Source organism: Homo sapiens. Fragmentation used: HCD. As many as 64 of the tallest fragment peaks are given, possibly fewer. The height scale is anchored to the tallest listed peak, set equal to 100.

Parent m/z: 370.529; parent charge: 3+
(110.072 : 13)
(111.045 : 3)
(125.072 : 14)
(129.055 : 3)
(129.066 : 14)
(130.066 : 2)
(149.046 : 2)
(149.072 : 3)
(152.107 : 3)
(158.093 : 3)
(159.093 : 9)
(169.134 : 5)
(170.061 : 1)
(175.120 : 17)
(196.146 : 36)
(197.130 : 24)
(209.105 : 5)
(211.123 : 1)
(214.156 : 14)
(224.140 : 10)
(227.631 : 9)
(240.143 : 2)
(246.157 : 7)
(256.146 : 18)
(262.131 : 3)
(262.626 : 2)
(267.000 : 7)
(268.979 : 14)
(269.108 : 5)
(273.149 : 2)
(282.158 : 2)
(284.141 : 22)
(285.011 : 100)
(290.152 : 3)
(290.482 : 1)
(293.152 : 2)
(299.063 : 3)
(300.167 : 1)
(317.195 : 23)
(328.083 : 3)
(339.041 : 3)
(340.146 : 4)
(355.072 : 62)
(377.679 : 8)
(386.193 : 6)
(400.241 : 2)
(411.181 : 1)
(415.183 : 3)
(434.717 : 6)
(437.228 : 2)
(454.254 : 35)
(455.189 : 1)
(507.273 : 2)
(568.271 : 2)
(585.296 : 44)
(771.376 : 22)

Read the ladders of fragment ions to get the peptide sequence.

Precursor m/z 370.529 at 3+ works out to 1108.565 Da neutral mass.

Stepping through the y ions from the C-terminus, beginning from water plus a proton (19.018):
y1 175.120: +156.102 = R
y2 246.157: +71.037 = A
y3 317.195: +71.038 = A
y4 454.254: +137.059 = H
y5 585.296: +131.042 = M
y6 771.376: +186.080 = W
From the final y ion to the whole peptide (MH+): 338.20 = a gap of unknown composition

So far the sequence reads (338.20 Da)WMHAAR, with masses in place of the unread parts.

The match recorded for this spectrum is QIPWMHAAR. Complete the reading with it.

The gap of 338.20 is QIP, calculated 338.195.
The peptide's calculated mass is 1108.560 Da.

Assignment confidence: confident, 99%
Ions assigned: 110.072 -> imm(H); 158.093 -> y1-NH3; 159.093 -> imm(W); 175.120 -> y1; 214.156 -> a2; 224.140 -> b2-H2O; 227.631 -> y4²⁺; 246.157 -> y2; 293.152 -> y5²⁺; 300.167 -> y3-NH3; 317.195 -> y3; 340.146 -> int MHA; 377.679 -> y6-NH3²⁺; 386.193 -> y6²⁺; 411.181 -> int MHAA; 415.183 -> int PWM; 434.717 -> y7²⁺; 437.228 -> y4-NH3; 454.254 -> y4; 455.189 -> int WMH; 507.273 -> b4-H2O; 568.271 -> y5-NH3; 585.296 -> y5; 771.376 -> y6